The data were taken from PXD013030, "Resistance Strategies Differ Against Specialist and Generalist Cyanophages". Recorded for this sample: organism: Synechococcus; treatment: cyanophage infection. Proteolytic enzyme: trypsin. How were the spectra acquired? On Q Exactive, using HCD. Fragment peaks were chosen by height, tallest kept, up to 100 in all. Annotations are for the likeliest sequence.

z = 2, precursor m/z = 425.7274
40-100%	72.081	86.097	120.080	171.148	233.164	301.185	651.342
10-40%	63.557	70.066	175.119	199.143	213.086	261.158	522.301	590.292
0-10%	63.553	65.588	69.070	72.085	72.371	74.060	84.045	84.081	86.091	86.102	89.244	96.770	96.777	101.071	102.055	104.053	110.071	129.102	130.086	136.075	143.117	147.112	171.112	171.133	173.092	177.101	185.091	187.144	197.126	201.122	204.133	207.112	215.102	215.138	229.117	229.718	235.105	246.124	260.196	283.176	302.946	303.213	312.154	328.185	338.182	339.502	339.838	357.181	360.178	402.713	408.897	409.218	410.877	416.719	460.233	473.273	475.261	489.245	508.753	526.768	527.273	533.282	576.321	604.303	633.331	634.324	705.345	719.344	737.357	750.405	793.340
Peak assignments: 70.07 = imm. P; 74.06 = imm. T; 84.08 = imm. K-NH3; 86.10 = imm. L/I; 104.05 = imm. M; 120.08 = imm. F; 129.10 = y1-H2O; 130.09 = y1-NH3; 147.11 = y1; 204.13 = y2; 233.16 = a2; 261.16 = b2; 283.18 = y3-H2O; 301.19 = y3; 360.18 = y7-H2O^2; 416.72 = precursor-H2O^2; 489.25 = y5; 590.29 = y6; 719.34 = y7-H2O; 737.36 = y7
Proposed peptides: {"IFTGMPGK": "99%"}
Mods: none
Monoisotopic mass: 849.4419 Da
Error: -1.9 ppm
Cleavages seen: 6 of 7
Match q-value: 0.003
Peptide ends: one end was not made by the enzyme